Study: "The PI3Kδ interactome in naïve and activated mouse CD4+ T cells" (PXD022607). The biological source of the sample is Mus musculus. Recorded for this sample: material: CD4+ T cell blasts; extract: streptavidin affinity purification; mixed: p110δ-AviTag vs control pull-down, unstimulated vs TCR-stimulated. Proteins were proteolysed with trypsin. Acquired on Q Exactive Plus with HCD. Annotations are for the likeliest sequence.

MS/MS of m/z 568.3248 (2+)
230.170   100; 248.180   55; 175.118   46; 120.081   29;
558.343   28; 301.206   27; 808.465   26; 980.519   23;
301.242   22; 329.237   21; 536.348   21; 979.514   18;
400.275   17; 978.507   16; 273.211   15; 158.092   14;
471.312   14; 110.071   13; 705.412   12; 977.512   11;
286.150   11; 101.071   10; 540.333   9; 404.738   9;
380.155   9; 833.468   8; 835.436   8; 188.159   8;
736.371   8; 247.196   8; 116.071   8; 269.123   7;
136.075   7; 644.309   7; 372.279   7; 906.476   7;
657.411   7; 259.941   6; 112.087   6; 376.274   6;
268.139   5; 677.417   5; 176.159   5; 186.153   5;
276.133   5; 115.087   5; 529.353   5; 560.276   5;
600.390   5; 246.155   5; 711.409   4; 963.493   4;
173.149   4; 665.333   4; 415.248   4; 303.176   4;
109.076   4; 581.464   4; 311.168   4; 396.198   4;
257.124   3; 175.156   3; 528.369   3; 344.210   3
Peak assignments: tag ion at 230.170 | y1 at 175.118 | immonium F at 120.081 | b4 at 558.343 | b1 at 301.206 | b2 at 400.275 | a1 at 273.211 | y1-NH3 at 158.092 | b3 at 471.312 | b5 at 705.412 | y2-NH3 at 286.150 | immonium Q at 101.071 | b4-H2O at 540.333 | b6 at 833.468 | y7 at 835.436 | y6 at 736.371 | a2 at 372.279 | immonium R-NH3 at 112.087 | a5 at 677.417 | y5 at 665.333 | y2 at 303.176
Proposed peptides:
#1 [TMT6plex]-AVASFQQR [firm]
Modified residues: a TMT 6/10/11-plex tag on the N-terminus; Theoretical neutral mass: 1134.6348 Da; Error: +0.2 ppm; From protein: ATP-dependent RNA helicase DDX54 (Ddx54, Q8K4L0); Precursor neutral mass: 1134.635 Da